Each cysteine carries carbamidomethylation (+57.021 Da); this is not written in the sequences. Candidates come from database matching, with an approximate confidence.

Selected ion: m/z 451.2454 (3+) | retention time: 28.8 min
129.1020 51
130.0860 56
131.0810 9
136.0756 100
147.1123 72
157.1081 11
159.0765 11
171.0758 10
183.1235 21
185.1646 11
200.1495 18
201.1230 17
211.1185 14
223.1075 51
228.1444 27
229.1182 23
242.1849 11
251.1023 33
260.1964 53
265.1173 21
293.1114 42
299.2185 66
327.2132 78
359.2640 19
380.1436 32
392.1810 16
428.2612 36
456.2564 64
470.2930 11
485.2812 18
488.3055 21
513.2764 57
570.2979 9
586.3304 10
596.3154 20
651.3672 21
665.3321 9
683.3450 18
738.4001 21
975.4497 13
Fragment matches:
| m/z | ion |
|---|---|
| 147.1123 | y1 |
| 260.1964 | y2 |
| 359.2640 | y3 |
| 488.3055 | y4 |
| 651.3672 | y5 |
| 738.4001 | y6 |
| 228.1444 | b2 |
| 327.2132 | b3 |
| 456.2564 | b4 |
| 513.2764 | b5 |
| 129.1020 | y1-H2O |
| 130.0860 | y1-NH3 |
| 242.1849 | y2-H2O |
| 470.2930 | y4-H2O |
| 211.1185 | b2-NH3 |
| 596.3154 | b6-H2O |
| 683.3450 | b7-H2O |
| 975.4497 | b9-H2O |
| 200.1495 | a2 |
| 299.2185 | a3 |
| 428.2612 | a4 |
| 485.2812 | a5 |
| 131.0810 | GT-CO internal |
| 159.0765 | GT internal |
| 201.1230 | VE-CO internal |
| 223.1075 | SY-CO internal |
| 229.1182 | VE internal |
| 251.1023 | SY internal |
| 265.1173 | YE-CO internal |
| 293.1114 | YE internal |
| 380.1436 | SYE internal |
| 392.1810 | YEV internal |
| 136.0756 | Imm-Y |
Shortlist: {"RAVEGTSYEVLK": "99%"}
Calculated mass: 1350.7143 Da
Explained intensity: 93%
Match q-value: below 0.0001
Protein: Large ribosomal subunit protein uL10 (rplJ, B4EYV1)
Residues: 62-73

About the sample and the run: Species listed for the study: Candida albicans and Proteus mirabilis HI4320. Experimental condition: strain: HI4320; medium: KBM cell culture medium; treatment: none (unconditioned medium); time: 5 h. Proteins were subjected to digestion with trypsin. For these measurements the instrument was Q Exactive HF.